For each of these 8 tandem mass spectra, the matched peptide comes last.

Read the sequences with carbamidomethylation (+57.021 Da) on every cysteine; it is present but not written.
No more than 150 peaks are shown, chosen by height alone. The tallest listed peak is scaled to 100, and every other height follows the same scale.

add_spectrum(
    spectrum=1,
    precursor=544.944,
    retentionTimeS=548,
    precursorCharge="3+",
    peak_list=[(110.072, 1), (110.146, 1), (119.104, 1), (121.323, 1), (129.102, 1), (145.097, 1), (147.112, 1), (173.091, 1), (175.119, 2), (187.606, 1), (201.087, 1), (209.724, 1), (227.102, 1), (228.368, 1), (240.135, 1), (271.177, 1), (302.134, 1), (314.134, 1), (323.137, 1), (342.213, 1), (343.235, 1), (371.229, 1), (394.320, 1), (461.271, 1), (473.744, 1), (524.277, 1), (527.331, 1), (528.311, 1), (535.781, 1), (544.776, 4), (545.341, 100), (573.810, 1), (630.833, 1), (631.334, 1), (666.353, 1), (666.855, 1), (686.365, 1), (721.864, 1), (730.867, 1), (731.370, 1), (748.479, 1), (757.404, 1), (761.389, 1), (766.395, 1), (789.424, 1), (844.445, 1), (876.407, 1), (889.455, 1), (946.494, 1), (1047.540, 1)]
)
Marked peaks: 129.102 y1-H2O, 145.097 a2, 147.112 y1, 173.091 b2, 201.087 internal-AE, 302.134 b3, 461.271 y5, 473.744 y10^2, 524.277 y11^2, 573.810 y12^2, 630.833 y14^2, 631.334 y14^2 M+1, 666.353 y15^2, 666.855 y15^2 M+1, 721.864 y16-H2O^2, 730.867 y16^2, 731.370 y16^2 M+1, 761.389 y8, 766.395 y17^2, 889.455 y9, 946.494 y10, 1047.540 y11
Peptide candidates: {"TAEAGGVTGKGQDGIGSK": "99%"}
Order not shown by the fragments: G11-D13, G14-S17

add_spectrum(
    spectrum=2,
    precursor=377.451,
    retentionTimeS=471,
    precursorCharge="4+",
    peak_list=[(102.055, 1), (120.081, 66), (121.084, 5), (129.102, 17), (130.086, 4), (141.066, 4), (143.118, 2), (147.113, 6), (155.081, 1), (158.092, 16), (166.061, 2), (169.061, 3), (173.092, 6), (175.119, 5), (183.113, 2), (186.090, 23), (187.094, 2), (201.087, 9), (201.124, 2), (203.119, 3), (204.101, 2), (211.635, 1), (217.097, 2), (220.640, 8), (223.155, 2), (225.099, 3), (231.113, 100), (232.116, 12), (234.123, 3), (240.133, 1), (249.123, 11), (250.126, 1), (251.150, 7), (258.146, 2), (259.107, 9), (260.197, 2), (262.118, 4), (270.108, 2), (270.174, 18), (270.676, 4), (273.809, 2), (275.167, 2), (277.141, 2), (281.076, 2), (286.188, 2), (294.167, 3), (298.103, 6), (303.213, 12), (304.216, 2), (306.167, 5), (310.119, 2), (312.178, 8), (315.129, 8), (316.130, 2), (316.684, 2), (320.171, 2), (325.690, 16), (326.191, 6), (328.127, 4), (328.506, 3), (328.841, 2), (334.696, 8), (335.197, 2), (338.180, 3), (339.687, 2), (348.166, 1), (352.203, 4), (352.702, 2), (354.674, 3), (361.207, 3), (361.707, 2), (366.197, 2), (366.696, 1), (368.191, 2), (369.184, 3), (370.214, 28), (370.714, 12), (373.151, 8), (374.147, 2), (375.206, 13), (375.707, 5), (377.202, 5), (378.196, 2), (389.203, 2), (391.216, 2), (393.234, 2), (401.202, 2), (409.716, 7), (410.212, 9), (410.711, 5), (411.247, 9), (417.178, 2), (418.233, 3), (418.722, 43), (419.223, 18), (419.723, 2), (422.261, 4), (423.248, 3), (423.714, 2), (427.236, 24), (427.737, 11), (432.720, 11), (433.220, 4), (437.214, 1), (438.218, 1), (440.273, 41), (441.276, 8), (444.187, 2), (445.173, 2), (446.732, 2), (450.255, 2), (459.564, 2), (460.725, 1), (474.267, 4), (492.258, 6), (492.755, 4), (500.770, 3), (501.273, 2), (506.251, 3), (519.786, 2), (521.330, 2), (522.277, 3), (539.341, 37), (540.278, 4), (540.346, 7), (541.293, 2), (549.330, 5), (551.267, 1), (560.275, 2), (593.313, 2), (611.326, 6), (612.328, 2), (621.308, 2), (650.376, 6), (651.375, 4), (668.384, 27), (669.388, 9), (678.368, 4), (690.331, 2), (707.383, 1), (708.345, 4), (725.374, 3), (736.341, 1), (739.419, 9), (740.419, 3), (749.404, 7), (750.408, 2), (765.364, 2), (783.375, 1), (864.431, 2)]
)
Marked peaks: 102.055 immonium E, 129.102 y1-H2O, 130.086 y1-NH3, 147.113 y1, 223.155 a2, 251.150 b2, 258.146 y2-NH3, 275.167 y2, 306.167 y5^2, 320.171 b3-H2O, 338.180 b3, 354.674 b6-H2O^2, 391.216 y7^2, 446.732 y8-H2O^2, 474.267 y4, 519.786 y9^2, 611.326 y5, 612.328 y5 M+1, 707.383 y6-NH3, 708.345 b6-H2O, 765.364 b7-H2O, 783.375 b7
Peptide candidates: {"LHSMKEGIHAQQK": "90%"}
Order not shown by the fragments: L1-H2, K5-E6, A10-Q11

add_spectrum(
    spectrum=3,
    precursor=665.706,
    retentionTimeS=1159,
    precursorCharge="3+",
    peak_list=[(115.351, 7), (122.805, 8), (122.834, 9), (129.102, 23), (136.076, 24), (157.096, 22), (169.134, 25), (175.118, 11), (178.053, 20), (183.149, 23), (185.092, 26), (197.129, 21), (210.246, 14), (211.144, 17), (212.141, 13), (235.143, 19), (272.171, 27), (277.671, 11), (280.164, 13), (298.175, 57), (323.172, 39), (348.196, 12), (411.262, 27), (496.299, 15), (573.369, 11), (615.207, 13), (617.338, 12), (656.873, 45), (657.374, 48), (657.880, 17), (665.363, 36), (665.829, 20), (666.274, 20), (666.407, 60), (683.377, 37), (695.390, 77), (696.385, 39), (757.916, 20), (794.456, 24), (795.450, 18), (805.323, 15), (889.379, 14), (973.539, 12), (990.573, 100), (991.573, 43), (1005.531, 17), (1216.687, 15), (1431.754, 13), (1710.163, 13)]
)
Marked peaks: 129.102 y1-H2O, 157.096 a2, 169.134 internal-PV-CO, 183.149 internal-PL-CO, 185.092 b2, 197.129 internal-PV, 211.144 internal-PL, 280.164 b3-H2O, 298.175 b3, 323.172 internal-PPQ, 348.196 y6^2, 411.262 b4, 656.873 y12^2, 657.374 y12^2 M+1, 657.880 y12^2 M+2, 683.377 b8, 695.390 y6, 794.456 y7, 973.539 y9-NH3, 990.573 y9, 991.573 y9 M+1, 1005.531 b11
Peptide candidates: {"SPLLAGGSPPQPVVPAHKDK": "90%"}
Order not shown by the fragments: S1-P2, A5-S8, P9-Q11, P12-V13, P15-K20

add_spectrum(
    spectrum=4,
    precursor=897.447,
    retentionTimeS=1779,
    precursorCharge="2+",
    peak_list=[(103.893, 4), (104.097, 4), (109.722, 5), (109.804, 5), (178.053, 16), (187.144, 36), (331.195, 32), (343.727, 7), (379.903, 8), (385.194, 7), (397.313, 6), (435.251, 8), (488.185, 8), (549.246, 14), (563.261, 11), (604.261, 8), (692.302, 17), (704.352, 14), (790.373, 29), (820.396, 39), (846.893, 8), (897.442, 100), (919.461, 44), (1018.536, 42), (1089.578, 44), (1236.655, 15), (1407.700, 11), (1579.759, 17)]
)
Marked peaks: 187.144 a2, 563.261 y4, 692.302 y5, 704.352 y12^2, 790.373 y14^2, 820.396 y6, 897.442 precursor^2, 919.461 y7, 1018.536 y8, 1089.578 y9, 1236.655 y10, 1407.700 y12, 1579.759 y14
Peptide candidates: {"TIGDGNFAVVKECVER": "99%"}
Order not shown by the fragments: T1-I2, G3-D4, G5-N6, C13-R16

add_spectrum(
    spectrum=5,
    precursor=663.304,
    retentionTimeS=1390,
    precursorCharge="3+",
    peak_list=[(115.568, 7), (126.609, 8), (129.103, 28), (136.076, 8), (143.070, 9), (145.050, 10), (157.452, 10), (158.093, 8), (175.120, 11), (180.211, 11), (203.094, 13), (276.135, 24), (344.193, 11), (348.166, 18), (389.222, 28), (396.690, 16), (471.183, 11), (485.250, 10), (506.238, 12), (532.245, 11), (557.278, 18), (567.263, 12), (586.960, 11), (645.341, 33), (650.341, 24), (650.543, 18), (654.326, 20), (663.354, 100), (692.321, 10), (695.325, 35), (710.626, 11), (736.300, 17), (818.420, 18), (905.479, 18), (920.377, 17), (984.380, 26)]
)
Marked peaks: 136.076 immonium Y, 158.093 y1-NH3, 175.120 y1, 348.166 b6^2, 396.690 b7^2, 506.238 y4, 567.263 b5, 695.325 b6, 736.300 y6, 984.380 y8
Peptide candidates: {"KAM[Oxidation]GYQPLVTM[Oxidation]DDAMER": "90%"}
Order not shown by the fragments: K1-Y5, L8-V9, T10-M11, A14-E16

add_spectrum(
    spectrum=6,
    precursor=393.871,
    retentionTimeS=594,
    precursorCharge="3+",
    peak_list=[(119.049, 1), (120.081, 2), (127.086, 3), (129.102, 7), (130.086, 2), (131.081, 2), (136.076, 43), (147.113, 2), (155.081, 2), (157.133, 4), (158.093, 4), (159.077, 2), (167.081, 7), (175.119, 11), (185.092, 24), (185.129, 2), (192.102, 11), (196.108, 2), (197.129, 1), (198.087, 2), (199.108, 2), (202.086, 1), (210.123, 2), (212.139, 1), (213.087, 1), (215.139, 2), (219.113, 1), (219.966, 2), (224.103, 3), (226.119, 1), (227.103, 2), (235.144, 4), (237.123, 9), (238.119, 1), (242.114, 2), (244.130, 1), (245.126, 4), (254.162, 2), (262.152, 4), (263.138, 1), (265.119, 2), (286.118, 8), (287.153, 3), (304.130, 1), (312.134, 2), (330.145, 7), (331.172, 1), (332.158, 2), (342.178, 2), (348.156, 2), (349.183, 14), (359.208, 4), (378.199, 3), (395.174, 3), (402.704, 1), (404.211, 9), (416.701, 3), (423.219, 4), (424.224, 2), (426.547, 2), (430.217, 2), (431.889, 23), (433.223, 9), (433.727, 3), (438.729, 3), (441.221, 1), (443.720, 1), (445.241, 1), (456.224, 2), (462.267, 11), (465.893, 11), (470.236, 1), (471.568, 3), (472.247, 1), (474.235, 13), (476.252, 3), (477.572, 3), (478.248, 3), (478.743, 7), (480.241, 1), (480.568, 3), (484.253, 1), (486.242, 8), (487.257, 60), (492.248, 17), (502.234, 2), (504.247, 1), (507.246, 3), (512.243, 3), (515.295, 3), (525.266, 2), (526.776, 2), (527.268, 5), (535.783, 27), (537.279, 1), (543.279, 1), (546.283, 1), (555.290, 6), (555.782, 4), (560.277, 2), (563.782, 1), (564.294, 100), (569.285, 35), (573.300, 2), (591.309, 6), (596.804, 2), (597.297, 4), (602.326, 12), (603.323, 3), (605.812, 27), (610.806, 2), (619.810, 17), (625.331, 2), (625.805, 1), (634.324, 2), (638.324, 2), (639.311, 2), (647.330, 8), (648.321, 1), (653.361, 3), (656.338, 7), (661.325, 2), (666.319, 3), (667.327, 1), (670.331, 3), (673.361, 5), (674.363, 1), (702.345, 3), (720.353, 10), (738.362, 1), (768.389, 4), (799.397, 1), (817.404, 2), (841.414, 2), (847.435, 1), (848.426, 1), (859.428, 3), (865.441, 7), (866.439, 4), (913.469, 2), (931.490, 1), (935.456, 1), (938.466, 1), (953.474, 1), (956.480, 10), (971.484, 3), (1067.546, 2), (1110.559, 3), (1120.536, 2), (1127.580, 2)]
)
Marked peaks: 158.093 y1-NH3, 175.119 y1, 197.129 b2, 245.126 y2-NH3, 262.152 y2, 342.178 y3-NH3, 359.208 y3, 443.720 y8^2, 492.248 y9^2, 702.345 y6, 799.397 y7
Peptide candidates: {"VPPSPDDLPSR": "85%", "VPPSPDLDPSR": "5%"}
Two adjacent residues could be the other way round.
Order not shown by the fragments: V1-P2, D6-L8

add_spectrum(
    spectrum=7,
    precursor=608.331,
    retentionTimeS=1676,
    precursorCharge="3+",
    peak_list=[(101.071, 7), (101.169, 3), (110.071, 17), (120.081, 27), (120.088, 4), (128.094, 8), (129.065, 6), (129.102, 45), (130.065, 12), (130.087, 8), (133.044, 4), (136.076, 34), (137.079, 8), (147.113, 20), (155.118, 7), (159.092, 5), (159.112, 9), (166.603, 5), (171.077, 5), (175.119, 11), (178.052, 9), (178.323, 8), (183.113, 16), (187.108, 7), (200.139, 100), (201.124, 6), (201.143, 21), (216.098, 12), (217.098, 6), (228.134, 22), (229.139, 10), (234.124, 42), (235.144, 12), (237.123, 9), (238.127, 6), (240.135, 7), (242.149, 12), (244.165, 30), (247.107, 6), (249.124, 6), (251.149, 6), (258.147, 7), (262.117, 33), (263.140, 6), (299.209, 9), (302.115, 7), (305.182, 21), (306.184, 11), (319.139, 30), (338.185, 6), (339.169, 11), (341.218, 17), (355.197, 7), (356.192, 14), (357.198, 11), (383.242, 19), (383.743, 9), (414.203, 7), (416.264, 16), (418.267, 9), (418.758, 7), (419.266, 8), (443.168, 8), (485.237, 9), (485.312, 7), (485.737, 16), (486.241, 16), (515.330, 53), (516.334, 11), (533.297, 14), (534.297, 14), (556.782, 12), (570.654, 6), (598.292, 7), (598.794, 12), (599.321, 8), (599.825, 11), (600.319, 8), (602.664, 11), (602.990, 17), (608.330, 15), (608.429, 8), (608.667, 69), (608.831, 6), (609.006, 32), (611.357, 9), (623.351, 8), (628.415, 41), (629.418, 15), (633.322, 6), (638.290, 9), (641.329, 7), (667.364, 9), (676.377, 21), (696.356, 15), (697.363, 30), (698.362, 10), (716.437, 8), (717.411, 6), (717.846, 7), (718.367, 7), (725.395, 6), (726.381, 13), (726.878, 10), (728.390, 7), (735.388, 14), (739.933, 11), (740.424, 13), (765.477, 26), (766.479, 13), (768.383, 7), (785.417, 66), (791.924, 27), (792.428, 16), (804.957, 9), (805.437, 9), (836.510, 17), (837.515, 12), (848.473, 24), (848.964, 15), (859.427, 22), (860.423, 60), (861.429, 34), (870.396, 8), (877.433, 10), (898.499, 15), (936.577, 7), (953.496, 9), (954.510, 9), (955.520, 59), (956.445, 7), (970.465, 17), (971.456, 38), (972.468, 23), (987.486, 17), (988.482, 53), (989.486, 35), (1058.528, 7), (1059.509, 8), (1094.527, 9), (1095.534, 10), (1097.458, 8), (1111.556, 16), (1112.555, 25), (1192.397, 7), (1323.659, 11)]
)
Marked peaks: 110.071 immonium H, 175.119 y1, 216.098 b2, 228.134 internal-VGA, 237.123 b4^2, 242.149 internal-GAL, 341.218 internal-LVGA, 383.242 y7^2, 383.743 y7^2 M+1, 416.264 y4, 418.758 y8^2, 485.237 b9-H2O^2, 485.737 b9-NH3^2, 486.241 b9-NH3^2 M+1, 515.330 y5, 516.334 y5 M+1, 598.292 b11^2, 602.664 precursor-NH3^3, 608.330 precursor^3, 611.357 y12^2, 628.415 y6, 629.418 y6 M+1, 667.364 y13-NH3^2, 739.933 y14^2, 765.477 y7, 766.479 y7 M+1, 768.383 b15^2, 836.510 y8, 837.515 y8 M+1, 870.396 b8-H2O, 970.465 b9-NH3, 987.486 b9, 1058.528 b10
Peptide candidates: {"NTEKENATVAHLVGALR": "99%"}
Order not shown by the fragments: N1-T2, N6-V9, G14-A15

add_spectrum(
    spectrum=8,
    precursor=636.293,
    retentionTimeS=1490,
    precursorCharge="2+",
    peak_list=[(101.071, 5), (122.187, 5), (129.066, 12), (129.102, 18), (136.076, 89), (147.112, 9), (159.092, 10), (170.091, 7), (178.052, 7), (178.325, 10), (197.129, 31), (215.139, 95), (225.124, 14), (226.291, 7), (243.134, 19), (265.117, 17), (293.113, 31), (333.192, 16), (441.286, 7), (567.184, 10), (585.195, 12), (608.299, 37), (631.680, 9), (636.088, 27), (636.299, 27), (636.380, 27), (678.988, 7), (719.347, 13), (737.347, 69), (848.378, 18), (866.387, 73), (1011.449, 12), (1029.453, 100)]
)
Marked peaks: 129.102 y1-H2O, 136.076 immonium Y, 147.112 y1, 159.092 immonium W, 215.139 a2, 225.124 b2-H2O, 243.134 b2, 265.117 internal-YE-CO, 293.113 internal-YE, 333.192 y2, 608.299 y5, 737.347 y6, 848.378 y7-H2O, 866.387 y7, 1011.449 y8-H2O, 1029.453 y8
Peptide candidates: {"EIYEESSTWK": "99%"}
Order not shown by the fragments: E1-I2, S6-T8

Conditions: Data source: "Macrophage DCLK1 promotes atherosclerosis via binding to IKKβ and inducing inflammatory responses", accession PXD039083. Sample species: Homo sapiens. The protease here was trypsin. Instrument: Q Exactive Plus; fragmentation: HCD.